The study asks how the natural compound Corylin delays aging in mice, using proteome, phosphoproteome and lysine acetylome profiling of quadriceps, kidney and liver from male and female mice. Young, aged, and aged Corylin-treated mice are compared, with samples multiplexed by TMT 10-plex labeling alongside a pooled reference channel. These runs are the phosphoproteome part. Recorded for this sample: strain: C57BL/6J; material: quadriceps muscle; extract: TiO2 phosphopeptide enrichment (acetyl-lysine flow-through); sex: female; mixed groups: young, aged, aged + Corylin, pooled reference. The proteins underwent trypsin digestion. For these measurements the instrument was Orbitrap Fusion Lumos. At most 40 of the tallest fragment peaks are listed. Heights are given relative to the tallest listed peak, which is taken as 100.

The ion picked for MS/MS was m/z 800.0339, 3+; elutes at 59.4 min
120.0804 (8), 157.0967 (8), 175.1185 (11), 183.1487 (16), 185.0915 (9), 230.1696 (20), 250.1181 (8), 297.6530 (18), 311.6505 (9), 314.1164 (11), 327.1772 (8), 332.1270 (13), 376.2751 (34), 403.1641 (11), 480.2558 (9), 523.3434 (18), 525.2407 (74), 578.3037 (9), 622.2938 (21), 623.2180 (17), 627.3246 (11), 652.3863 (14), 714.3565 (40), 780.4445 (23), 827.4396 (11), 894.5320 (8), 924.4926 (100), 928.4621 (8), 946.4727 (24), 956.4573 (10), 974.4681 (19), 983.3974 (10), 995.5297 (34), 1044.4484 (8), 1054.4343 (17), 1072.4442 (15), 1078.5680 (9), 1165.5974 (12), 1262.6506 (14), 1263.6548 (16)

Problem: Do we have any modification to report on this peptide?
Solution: Yes. The peptide carries the following: acetylation on the N-terminus, phosphorylation on S5 and oxidation on M13.

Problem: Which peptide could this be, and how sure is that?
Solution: [Acetyl]-AGRES[Phospho]PPPSAPSM[Oxidation]APISFGFTR, 0.99

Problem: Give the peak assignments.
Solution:
175.12	y1
480.26	y4
627.32	y5
714.36	y6
827.44	y7
924.49	y8
995.53	y9
327.18	b3
623.22	b5
1072.44	b10
1078.57	y10-CH4SO
1165.60	y11-CH4SO
1262.65	y12-CH4SO
525.24	b5-H3PO4
622.29	b6-H3PO4
311.65	b6-H3PO4++
983.40	b9-H2O
974.47	b10-H3PO4
1054.43	b10-H2O
1044.45	a10
157.10	int(PS-CO)
185.09	int(PS)
314.12	int(PSM[Oxidation]-H2O)
332.13	int(PSM[Oxidation])
403.16	int(APSM[Oxidation])
120.08	imm F
1263.65	y12-CH4SO M+1

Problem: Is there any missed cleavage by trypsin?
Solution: 1: after R3.

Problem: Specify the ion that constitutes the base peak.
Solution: m/z 924.4926 = y8; the last 8 residues (PISFGFTR), charge 1+.

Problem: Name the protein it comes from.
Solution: G-patch domain and KOW motifs-containing protein (Gpkow, Q56A08), residues 2 to 23.